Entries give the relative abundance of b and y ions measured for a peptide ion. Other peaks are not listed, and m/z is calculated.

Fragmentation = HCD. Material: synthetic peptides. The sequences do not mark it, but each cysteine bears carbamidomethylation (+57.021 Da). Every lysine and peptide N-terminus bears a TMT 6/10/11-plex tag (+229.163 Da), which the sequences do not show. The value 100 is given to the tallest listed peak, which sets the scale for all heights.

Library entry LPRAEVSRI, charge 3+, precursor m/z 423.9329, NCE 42
132.102(5) (y1)
288.203(2) (y2)
298.708(17) (b3++)
334.226(3) (b4++)
343.254(100) (b1)
375.235(12) (y3)
398.748(45) (b5++)
440.307(2) (b2)
448.282(8) (b6++)
464.272(16) (y8++)
474.303(16) (y4)
491.798(14) (b7++)
603.346(8) (y5)
674.383(13) (y6)

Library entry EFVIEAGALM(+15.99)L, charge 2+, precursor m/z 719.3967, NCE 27
279.137(100) (y2)
359.213(1) (b1)
392.221(32) (y3)
463.258(3) (y4)
506.281(2) (b2)
520.280(5) (y5)
591.317(5) (y6)
605.350(11) (b3)
718.434(20) (b4)
720.360(15) (y7)
847.476(25) (b5)
918.513(21) (b6)
975.535(22) (b7)
1046.572(78) (b8)
1159.656(48) (b9)

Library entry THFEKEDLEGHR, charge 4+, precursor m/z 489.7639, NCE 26
175.119(20) (y1)
185.103(3) (y3++)
234.642(12) (b2++)
306.167(6) (y5++)
308.176(14) (b3++)
312.178(3) (y2)
331.218(3) (b1)
363.680(5) (y6++)
367.887(22) (b5+++)
369.199(32) (y3)
372.698(21) (b4++)
410.901(25) (b6+++)
449.243(100) (b7+++)
468.277(58) (b2)
486.938(25) (b8+++)
496.926(32) (y10+++)
498.242(31) (y4)
529.952(23) (b9+++)
548.959(4) (b10+++)
551.326(5) (b5++)
594.646(6) (b11+++)
606.830(48) (y8++)
611.326(29) (y5)
615.848(6) (b6++)
671.352(37) (y9++)
673.361(19) (b7++)
726.353(13) (y6)
729.903(9) (b8++)
744.886(25) (y10++)
794.425(6) (b9++)
822.935(9) (b10++)
855.396(9) (y7)

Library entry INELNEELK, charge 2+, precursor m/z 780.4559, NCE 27
343.254(100) (b1)
376.276(82) (y1)
457.297(26) (b2)
489.360(62) (y2)
586.340(54) (b3)
618.402(36) (y3)
699.424(37) (b4)
747.445(18) (y4)
813.467(16) (b5)
861.488(29) (y5)
942.509(21) (b6)
974.572(22) (y6)
1071.552(24) (b7)
1103.615(7) (y7)
1184.636(16) (b8)
1217.657(32) (y8)

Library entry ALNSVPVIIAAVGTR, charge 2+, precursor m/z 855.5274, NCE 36
175.119(14) (y1)
301.207(39) (b1)
333.188(4) (y3)
414.291(23) (b2)
432.257(3) (y4)
503.294(4) (y5)
528.334(23) (b3)
574.331(5) (y6)
615.366(45) (b4)
687.415(7) (y7)
714.435(60) (b5)
800.499(6) (y8)
899.567(2) (y9)
910.556(14) (b7)
996.620(100) (y10)
1023.640(11) (b8)
1095.688(13) (y11)
1136.724(5) (b9)
1182.720(16) (y12)
1207.761(4) (b10)
1278.798(4) (b11)
1296.763(26) (y13)
1377.867(1) (b12)
1409.848(20) (y14)
1535.936(3) (b14)

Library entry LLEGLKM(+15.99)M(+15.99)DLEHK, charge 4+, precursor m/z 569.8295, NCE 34
257.171(100) (y2++)
321.692(16) (y3++)
343.254(6) (b1)
376.276(80) (y1)
378.234(45) (y4++)
435.748(4) (y5++)
456.338(8) (b2)
513.335(84) (y2)
556.876(78) (b6++)
564.646(3) (y10+++)
585.381(15) (b3)
630.393(13) (b7++)
634.347(4) (b12+++)
642.377(41) (y3)
755.486(11) (b5)
761.425(31) (b9++)
817.967(5) (b10++)
870.488(4) (y5)
882.488(9) (b11++)